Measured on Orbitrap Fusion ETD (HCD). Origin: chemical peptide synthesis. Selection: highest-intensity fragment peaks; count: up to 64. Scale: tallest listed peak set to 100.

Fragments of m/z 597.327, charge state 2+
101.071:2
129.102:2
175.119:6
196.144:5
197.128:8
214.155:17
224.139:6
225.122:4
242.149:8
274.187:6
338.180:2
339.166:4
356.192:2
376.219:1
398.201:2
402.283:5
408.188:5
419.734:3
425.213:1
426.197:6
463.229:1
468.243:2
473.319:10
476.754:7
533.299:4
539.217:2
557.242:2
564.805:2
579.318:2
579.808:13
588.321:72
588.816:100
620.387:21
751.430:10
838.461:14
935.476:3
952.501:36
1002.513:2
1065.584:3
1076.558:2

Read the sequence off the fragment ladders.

Precursor m/z 597.327, charge 2+, neutral mass 1192.639 Da.

y ladder from the C-terminus, baseline water + proton = 19.018:
y1 175.119: +156.101 = R
y2 274.187: +99.068 = V
y3 402.283: +128.096 = K
y4 473.319: +71.036 = A
y5 620.387: +147.068 = F
y6 751.430: +131.043 = M
y7 838.461: +87.031 = S
y8 952.501: +114.040 = N
y9 1065.584: +113.083 = L/I
End of the y ladder to MH+: 128.06 = Q

b fragments, read from the N-terminus, starting with one proton (1.007):
b2 242.149: +241.142 = a gap that fits L/I + Q (order open)
b3 356.192: +114.043 = N

Spectrum assigned to QLNSMFAKVR (calc. 1192.639 Da). Caveat: nothing in these steps tells L from I.

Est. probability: 0.99
Fragment ions: 101.071 a1 | 175.119 y1 | 214.155 a2 | 224.139 b2-H2O | 225.122 b2-NH3 | 242.149 b2 | 274.187 y2 | 338.180 b3-H2O | 339.166 b3-NH3 | 356.192 b3 | 376.219 y6^2+ | 402.283 y3 | 419.734 y7^2+ | 425.213 b4-H2O | 426.197 b4-NH3 | 468.243 y8-NH3^2+ | 473.319 y4 | 476.754 y8^2+ | 533.299 y9^2+ | 557.242 b5-NH3 | 588.321 parent-H2O^2+ | 588.816 parent-NH3^2+ | 620.387 y5 | 751.430 y6 | 838.461 y7 | 935.476 y8-NH3 | 952.501 y8 | 1002.513 b9-NH3 | 1065.584 y9